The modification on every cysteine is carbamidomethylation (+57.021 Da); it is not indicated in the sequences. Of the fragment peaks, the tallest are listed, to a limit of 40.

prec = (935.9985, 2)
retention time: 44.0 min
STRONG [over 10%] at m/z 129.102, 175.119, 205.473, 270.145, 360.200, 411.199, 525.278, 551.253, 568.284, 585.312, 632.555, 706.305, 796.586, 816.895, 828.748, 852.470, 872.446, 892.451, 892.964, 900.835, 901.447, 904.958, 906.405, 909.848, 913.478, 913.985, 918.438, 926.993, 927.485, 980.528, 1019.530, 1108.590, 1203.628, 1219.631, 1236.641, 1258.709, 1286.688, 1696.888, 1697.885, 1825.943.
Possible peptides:
* TSVYR[Dimethyl]QQQPAVPQGQR, probability 40%
* another sequence or form, probability 60%
Observed mass: 1869.982 Da
Ions assigned:
585.312 → y5
927.485 → precursor-NH3^2+
1286.688 → b11
852.470 → y8
568.284 → y5-NH3
175.119 → y1
926.993 → precursor-H2O^2+
980.528 → y9
1236.641 → y11
1019.530 → b8
1697.885 → b15 isotope
270.145 → b3-H2O
1108.590 → y10
1696.888 → b15
1219.631 → y11-NH3
360.200 → y3
411.199 → int(PQGQ)

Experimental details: Taxonomy: Homo sapiens. Recorded for this sample: material: anti-Flag immunoprecipitate from whole-cell lysate; extract: Flag affinity pull-down, SDS-PAGE gel bands. Proteolysis: trypsin. Acquired on Q Exactive HF with HCD.